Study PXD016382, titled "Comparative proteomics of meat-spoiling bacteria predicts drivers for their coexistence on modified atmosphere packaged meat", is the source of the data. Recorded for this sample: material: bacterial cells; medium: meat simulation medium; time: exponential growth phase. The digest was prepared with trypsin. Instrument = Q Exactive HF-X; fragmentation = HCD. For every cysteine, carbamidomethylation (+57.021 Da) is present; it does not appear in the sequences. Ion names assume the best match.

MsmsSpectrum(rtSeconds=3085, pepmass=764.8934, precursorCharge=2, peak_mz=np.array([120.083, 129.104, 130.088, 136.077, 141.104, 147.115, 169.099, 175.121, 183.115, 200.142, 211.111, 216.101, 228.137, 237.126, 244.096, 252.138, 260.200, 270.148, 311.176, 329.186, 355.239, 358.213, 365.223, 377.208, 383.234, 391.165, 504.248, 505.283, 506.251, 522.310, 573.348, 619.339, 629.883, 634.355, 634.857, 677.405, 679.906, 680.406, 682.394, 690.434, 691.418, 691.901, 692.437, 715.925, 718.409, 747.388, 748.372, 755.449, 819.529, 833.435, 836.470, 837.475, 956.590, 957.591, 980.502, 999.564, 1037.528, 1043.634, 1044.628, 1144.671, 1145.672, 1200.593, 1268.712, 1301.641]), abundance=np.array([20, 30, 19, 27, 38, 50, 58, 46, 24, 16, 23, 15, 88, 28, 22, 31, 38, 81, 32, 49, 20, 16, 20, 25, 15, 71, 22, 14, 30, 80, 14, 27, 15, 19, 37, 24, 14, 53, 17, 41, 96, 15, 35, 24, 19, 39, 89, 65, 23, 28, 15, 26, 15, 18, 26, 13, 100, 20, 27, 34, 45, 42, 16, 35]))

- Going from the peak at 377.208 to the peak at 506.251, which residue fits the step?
  The spacing of 129.043 matches glutamate (E), whose residue mass is 129.043.

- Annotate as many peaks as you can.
  y1 +K (147.115), y3 +TE (377.208), y4 +E (506.251), y5 +I (619.339), y6 +V (718.409), y7 +D (833.435), y8 +F (980.502), y9 +G (1037.528), y10 +Y (1200.593), y11 +T (1301.641), b2 +LN (228.137), b3 +T (329.186), y1-H2O (129.104), y1-NH3 (130.088), b2-NH3 (211.111), b3-H2O (311.176), a2 (200.142), immonium F (120.083), immonium Y (136.077)

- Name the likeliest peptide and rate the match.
  LNTYGFDVIETEK - very strong, 99%

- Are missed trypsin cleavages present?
  No missed sites.

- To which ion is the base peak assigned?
  m/z 1037.528 corresponds to y9, i.e. the last 9 residues (GFDVIETEK), charge 1+.